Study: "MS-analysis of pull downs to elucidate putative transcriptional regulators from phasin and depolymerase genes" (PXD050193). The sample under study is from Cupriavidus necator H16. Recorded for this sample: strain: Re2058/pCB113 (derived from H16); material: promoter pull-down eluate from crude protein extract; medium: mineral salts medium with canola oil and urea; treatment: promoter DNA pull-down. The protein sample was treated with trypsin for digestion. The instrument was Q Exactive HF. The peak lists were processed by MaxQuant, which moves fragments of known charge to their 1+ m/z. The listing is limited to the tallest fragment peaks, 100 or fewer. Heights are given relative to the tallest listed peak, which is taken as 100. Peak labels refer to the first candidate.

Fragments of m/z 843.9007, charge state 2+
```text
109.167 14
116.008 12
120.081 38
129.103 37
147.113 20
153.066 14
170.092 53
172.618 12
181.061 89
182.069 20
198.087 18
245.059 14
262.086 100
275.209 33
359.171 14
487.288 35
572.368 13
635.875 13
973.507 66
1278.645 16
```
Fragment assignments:
  147.113 y1 +K
  275.209 y2 +K
  487.288 y4 +PD
  973.507 y8
  1278.645 y11 +GTF
  262.086 b2 +NM[Oxidation]
  129.103 y1-H2O
  198.087 b2-CH4SO
  245.059 b2-NH3
  359.171 internal PFN
  120.081 imm F
Rank 1: NM[Oxidation]FGTFPFNQPDKK
Estimated confidence: high
Molecular formula: C77H111N19O22S
Calculated monoisotopic mass: 1685.7872 Da
Explained intensity: 62%
Bonds covered: 6 of 13
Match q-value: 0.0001
Taxon: Cupriavidus necator
Stretches of unproven order: N1-M2, G4-F6, P7-Q10, P11-D12